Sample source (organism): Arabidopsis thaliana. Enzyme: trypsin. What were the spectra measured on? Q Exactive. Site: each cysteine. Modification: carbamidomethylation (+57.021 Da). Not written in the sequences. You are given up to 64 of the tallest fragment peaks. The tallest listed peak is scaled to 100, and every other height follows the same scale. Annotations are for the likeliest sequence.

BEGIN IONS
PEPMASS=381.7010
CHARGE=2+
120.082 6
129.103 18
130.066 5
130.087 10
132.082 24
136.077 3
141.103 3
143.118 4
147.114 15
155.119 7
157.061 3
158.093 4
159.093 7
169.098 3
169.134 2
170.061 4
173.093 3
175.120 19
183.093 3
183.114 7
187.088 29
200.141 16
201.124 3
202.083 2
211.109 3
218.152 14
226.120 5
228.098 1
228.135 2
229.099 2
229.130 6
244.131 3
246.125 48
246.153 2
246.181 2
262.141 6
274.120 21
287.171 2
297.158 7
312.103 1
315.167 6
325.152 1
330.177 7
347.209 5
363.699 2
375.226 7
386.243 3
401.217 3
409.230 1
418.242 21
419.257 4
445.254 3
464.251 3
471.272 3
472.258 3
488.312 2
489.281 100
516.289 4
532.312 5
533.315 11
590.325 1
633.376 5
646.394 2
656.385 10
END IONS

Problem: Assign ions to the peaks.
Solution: 175.120 is y1, 347.209 is y3, 418.242 is y4, 489.281 is y5, 274.120 is b2, 158.093 is y1-NH3, 229.130 is y2-NH3, 330.177 is y3-NH3, 401.217 is y4-NH3, 471.272 is y5-H2O, 472.258 is y5-NH3, 246.125 is a2, 173.093 is internal AT, 226.120 is internal AAT-H2O, 244.131 is internal AAT, 315.167 is internal AATA, 159.093 is imm W

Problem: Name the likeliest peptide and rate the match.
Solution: SWAATAR - confident

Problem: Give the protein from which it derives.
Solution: HSR201 like protein (At4g15390, Q0WLD8), residues 186 to 192 (shared; other genes: 2).